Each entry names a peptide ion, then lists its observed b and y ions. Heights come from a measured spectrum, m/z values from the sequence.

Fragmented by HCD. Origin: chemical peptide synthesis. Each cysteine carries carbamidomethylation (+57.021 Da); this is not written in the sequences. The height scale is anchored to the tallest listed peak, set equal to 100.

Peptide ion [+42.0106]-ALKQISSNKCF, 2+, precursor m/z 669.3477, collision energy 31
166.086 ... 8 = y1
227.139 ... 11 = b2
326.117 ... 100 = y2
355.234 ... 24 = b3
454.212 ... 26 = y3
483.293 ... 45 = b4
506.793 ... 3 = b9++
556.282 ... 34 = y9++
568.255 ... 12 = y4
586.808 ... 45 = b10++
612.824 ... 28 = y10++
655.287 ... 22 = y5
683.409 ... 14 = b6
742.319 ... 52 = y6
770.441 ... 7 = b7
855.403 ... 41 = y7
884.484 ... 10 = b8
983.461 ... 22 = y8
1012.579 ... 29 = b9
1111.556 ... 18 = y9
1224.641 ... 3 = y10

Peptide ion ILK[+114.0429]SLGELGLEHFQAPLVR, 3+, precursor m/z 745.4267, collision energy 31
175.119 ... 8 = y1
227.175 ... 10 = b2
274.187 ... 1 = y2
469.313 ... 29 = b3
484.277 ... 5 = y8++
484.324 ... 10 = y4
548.799 ... 3 = y9++
555.361 ... 11 = y5
556.345 ... 6 = b4
605.341 ... 3 = y10++
633.851 ... 16 = y11++
669.429 ... 4 = b5
683.420 ... 18 = y6
690.393 ... 16 = y12++
702.896 ... 1 = b12++
754.915 ... 7 = y13++
783.425 ... 50 = y14++
830.488 ... 19 = y7
839.967 ... 35 = y15++
840.459 ... 29 = b14++
855.493 ... 2 = b7
875.978 ... 2 = b15++
883.483 ... 100 = y16++
967.547 ... 14 = y8
1004.552 ... 39 = y17++
1061.094 ... 4 = y18++
1096.590 ... 9 = y9
1209.674 ... 2 = y10
1266.695 ... 7 = y11
1379.779 ... 2 = y12
1508.822 ... 1 = y13

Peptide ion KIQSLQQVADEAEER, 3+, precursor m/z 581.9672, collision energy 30
175.119 ... 8 = y1
242.186 ... 1 = b2
285.684 ... 1 = b5++
304.162 ... 13 = y2
349.713 ... 14 = b6++
370.245 ... 14 = b3
410.178 ... 2 = y7++
413.743 ... 14 = b7++
433.204 ... 10 = y3
457.277 ... 4 = b4
463.277 ... 6 = b8++
504.241 ... 22 = y4
570.361 ... 21 = b5
633.284 ... 27 = y5
698.420 ... 26 = b6
748.311 ... 55 = y6
819.348 ... 100 = y7
826.478 ... 43 = b7
918.416 ... 20 = y8
925.547 ... 8 = b8
1046.475 ... 5 = y9

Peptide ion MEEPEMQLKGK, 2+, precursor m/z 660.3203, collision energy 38
147.113 ... 14 = y1
204.134 ... 35 = y2
261.090 ... 100 = b2
332.229 ... 27 = y3
390.133 ... 13 = b3
445.313 ... 24 = y4
465.758 ... 20 = y8++
573.372 ... 10 = y5
704.412 ... 25 = y6
833.455 ... 14 = y7
930.508 ... 51 = y8
1059.550 ... 8 = y9
1188.593 ... 2 = y10

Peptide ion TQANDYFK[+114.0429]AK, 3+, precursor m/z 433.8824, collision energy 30
147.113 ... 14 = y1
218.150 ... 40 = y2
230.114 ... 68 = b2
301.151 ... 17 = b3
304.182 ... 5 = y4++
385.713 ... 1 = y5++
415.194 ... 11 = b4
443.227 ... 1 = y6++
460.288 ... 100 = y3
530.221 ... 51 = b5
607.356 ... 98 = y4
693.284 ... 4 = b6
770.420 ... 10 = y5
885.446 ... 9 = y6
999.489 ... 2 = y7

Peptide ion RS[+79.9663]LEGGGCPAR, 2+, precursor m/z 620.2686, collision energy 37
175.119 ... 100 = y1
246.156 ... 3 = y2
324.107 ... 24 = b2
343.209 ... 19 = y3
503.239 ... 3 = y4
560.261 ... 7 = y5
566.233 ... 7 = b4
617.282 ... 10 = y6
674.304 ... 74 = y7
737.298 ... 4 = b7
803.346 ... 39 = y8
897.328 ... 10 = b8
916.431 ... 66 = y9
1065.418 ... 4 = b10

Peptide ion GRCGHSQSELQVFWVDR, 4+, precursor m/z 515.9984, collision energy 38
175.119 ... 59 = y1
214.130 ... 2 = b2
216.095 ... 5 = b4++
284.624 ... 5 = b5++
290.146 ... 10 = y2
328.140 ... 6 = b6++
389.214 ... 50 = y3
392.169 ... 26 = b7++
431.182 ... 2 = b4
435.685 ... 27 = b8++
500.207 ... 100 = b9++
556.749 ... 56 = b10++
558.260 ... 8 = b14+++
568.241 ... 20 = b5
575.294 ... 100 = y4
620.778 ... 31 = b11++
655.273 ... 10 = b6
670.312 ... 3 = b12++
722.362 ... 59 = y5
783.331 ... 12 = b7
821.430 ... 17 = y6
870.364 ... 2 = b8
999.406 ... 18 = b9
1112.490 ... 9 = b10

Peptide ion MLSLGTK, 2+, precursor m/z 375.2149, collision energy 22
147.113 ... 1 = y1
245.132 ... 20 = b2
248.160 ... 1 = y2
305.182 ... 6 = y3
309.695 ... 1 = y6++
332.164 ... 2 = b3
418.266 ... 5 = y4
505.298 ... 100 = y5
618.382 ... 56 = y6

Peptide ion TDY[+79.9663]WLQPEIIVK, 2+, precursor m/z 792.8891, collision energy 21
147.113 ... 7 = y1
217.082 ... 3 = b2
246.181 ... 5 = y2
359.265 ... 10 = y3
460.112 ... 14 = b3
472.349 ... 2 = y4
646.191 ... 18 = b4
684.852 ... 5 = y10++
698.445 ... 100 = y6
759.275 ... 29 = b5
826.503 ... 37 = y7
887.333 ... 48 = b6
939.587 ... 16 = y8
1113.429 ... 1 = b8
1125.667 ... 9 = y9
1226.513 ... 5 = b9
1339.597 ... 3 = b10
1368.696 ... 3 = y10
1438.665 ... 4 = b11

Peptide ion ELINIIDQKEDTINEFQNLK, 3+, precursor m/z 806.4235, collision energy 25
147.113 ... 10 = y1
243.134 ... 40 = b2
470.261 ... 15 = b4
583.345 ... 15 = b5
649.367 ... 20 = y5
778.409 ... 20 = y6
803.907 ... 15 = y13++
861.421 ... 45 = y14++
892.452 ... 40 = y7
917.963 ... 100 = y15++
974.505 ... 30 = y16++
1031.526 ... 85 = y17++
1088.068 ... 40 = y18++

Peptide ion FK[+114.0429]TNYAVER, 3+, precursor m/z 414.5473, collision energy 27
175.119 ... 25 = y1
202.119 ... 5 = y3++
237.637 ... 1 = y4++
304.162 ... 27 = y2
384.687 ... 2 = b5++
390.214 ... 6 = b2
403.230 ... 100 = y3
474.267 ... 59 = y4
491.261 ... 19 = b3
605.304 ... 17 = b4
637.330 ... 8 = y5
768.367 ... 18 = b5
839.405 ... 3 = b6
852.421 ... 2 = y7

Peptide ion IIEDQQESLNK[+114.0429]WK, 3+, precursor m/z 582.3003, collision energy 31
147.113 ... 30 = y1
227.175 ... 52 = b2
288.169 ... 5 = y3++
333.192 ... 46 = y2
356.218 ... 11 = b3
471.245 ... 8 = b4
575.330 ... 34 = y3
599.304 ... 13 = b5
637.828 ... 7 = y9++
689.373 ... 93 = y4
695.341 ... 11 = y10++
727.362 ... 9 = b6
759.863 ... 34 = y11++
802.457 ... 38 = y5
816.405 ... 27 = y12++
889.489 ... 100 = y6
943.437 ... 7 = b8
1018.532 ... 61 = y7
1146.590 ... 24 = y8